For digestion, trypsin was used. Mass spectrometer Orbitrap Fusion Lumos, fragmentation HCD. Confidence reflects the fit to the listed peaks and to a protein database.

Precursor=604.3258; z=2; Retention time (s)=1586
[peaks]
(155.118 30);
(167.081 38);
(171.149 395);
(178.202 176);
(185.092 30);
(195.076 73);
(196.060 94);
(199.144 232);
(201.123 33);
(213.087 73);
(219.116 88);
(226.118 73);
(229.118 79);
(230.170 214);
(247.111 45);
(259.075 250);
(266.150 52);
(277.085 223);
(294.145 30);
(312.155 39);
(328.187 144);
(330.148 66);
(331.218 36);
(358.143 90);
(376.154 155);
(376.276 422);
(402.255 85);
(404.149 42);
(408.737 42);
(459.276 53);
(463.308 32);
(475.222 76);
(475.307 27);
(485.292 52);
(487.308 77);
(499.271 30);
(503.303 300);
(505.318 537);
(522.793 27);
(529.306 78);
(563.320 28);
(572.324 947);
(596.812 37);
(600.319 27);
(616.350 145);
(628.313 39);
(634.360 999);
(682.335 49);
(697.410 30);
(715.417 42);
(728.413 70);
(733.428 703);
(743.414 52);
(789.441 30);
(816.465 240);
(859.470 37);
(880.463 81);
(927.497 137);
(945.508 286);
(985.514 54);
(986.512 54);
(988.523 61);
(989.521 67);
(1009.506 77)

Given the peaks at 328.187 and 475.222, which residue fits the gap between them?
Spacing 147.035 -> methionine (M) with oxidation, residue mass 147.035.

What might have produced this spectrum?
1) VVEM[Oxidation]VEEK[TMT6plex] [0.99]

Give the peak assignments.
376.28: y1+, 505.32: y2+, 634.36: y3+, 733.43: y4+, 880.46: y5+, 1009.51: y6+, 199.14: b2+, 328.19: b3+, 475.22: b4+, 487.31: y2-H2O+, 616.35: y3-H2O+, 715.42: y4-H2O+, 816.47: y5-CH4SO+, 945.51: y6-CH4SO+, 171.15: a2+, 572.32: precursor-CH4SO++, 201.12: internal VE-CO, 219.12: internal M[Oxidation]V-CO, 229.12: internal VE, 247.11: internal M[Oxidation]V, 259.08: internal EM[Oxidation]-H2O, 277.09: internal EM[Oxidation], 358.14: internal VEM[Oxidation]-H2O, 376.15: internal VEM[Oxidation], 230.17: intact tag

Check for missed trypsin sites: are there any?
No.

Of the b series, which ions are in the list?
b2, b3 and b4.